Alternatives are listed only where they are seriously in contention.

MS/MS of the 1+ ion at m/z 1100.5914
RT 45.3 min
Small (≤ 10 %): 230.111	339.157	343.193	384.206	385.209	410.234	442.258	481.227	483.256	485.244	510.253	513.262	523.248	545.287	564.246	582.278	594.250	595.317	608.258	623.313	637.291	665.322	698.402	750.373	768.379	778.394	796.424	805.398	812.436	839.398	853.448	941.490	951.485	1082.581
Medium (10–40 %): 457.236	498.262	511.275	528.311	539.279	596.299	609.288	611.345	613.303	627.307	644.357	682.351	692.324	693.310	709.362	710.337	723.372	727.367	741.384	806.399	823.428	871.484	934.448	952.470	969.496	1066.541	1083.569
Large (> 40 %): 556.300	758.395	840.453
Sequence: TQINVGNLEL (very strong, 99%)
Modified residues: none
Calculated mass: 1099.5873 Da
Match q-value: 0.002
Protein: Probable ATP-dependent RNA helicase DDX17 (DDX17, Q92841)
Taxon: Homo sapiens
Precursor neutral mass: 1099.584 Da
Stretches of unproven order: T1-Q2, G6-N7
Interpreted peaks: 230.11 [b2], 343.19 [b3], 457.24 [b4], 528.31 [a5], 539.28 [b5-NH3], 545.29 [y5], 556.30 [b5], 595.32 [b6-H2O], 596.30 [b6-NH3], 644.36 [y6], 709.36 [b7-H2O], 710.34 [b7-NH3], 727.37 [b7], 741.38 [y7-NH3], 758.40 [y7], 823.43 [b8-NH3], 840.45 [b8], 871.48 [y8], 941.49 [a9], 951.49 [b9-H2O], 952.47 [b9-NH3], 969.50 [b9], 1082.58 [precursor-H2O], 1083.57 [precursor-NH3]

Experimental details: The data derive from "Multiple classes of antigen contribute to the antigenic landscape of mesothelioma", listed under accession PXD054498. The sample analysed here came from Homo sapiens. Recorded for this sample: material: pleural effusion cells; clinical group: epithelioid malignant pleural mesothelioma; extract: HLA class I peptides (W6/32 immunoprecipitation). Which protease was used? None; the peptides were measured undigested. Instrument of acquisition: Bruker Daltonics timsTOF series.